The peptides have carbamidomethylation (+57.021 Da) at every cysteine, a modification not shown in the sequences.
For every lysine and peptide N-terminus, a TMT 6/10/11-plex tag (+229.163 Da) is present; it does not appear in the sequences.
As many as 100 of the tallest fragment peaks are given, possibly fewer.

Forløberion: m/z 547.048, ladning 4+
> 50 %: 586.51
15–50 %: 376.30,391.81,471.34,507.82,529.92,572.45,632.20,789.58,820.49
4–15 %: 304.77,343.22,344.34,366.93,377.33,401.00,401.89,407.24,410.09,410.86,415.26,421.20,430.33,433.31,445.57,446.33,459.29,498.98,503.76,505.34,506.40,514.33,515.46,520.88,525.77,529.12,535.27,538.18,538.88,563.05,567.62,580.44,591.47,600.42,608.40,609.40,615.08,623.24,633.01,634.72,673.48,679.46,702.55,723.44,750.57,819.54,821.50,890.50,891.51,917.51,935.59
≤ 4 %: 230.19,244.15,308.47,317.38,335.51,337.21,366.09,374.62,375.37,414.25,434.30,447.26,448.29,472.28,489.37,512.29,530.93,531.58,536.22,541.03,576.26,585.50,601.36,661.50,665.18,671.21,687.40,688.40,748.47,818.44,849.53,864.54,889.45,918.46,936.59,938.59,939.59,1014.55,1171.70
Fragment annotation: y6(2+) 304.77 | y3 343.22 | b5(2+) 391.81 | y4 414.25 | y5 471.34 | y5 iso1 472.28 | y10(2+) 507.82 | b7(2+) 529.92 | b13(3+) 572.45 | b3 580.44 | b8(2+) 586.51 | b14(3+) or y6-NH3 591.47 | y6 608.40 | y6 iso1 609.40 | y7 723.44 | b12(2+) 789.58 | y8 820.49 | y8 iso1 821.50 | y9 917.51 | y9 iso1 918.46 | y10 1014.55 | b8 1171.70
Sequence: RPPSDLYLPPPDHGAPAR, 99%
Modifications: only the fixed ones
Molecular formula: C96[13C]4H154N27[15N]O27
Theoretical neutral mass: 2184.1643 Da
Share of listed intensity explained: 44%
Protein: Nuclear receptor corepressor 2 (NCOR2, Q9Y618)
Position in protein: 2175-2192
Species: Homo sapiens
Neutral mass: 2184.163 Da
Order not shown by the fragments: R1-P3, S4-D5, L6-Y7, P16-R18

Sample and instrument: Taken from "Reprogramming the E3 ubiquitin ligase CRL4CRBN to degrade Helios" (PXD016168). Sample: Homo sapiens. Sample conditions: run type: fraction series; strain: Jurkat; material: cells; health: T-cell acute lymphoblastic leukemia cell line; time: 4 hours; tmt channels: vehicle (DMSO) x3, ALV1 1 µM, ALV2 1 µM; fraction: 12. The protease used was trypsin. The mass spectrometer used was Orbitrap Fusion Lumos, with CID as the fragmentation method. Fragments were measured at unit resolution, so match them within 0.5 m/z.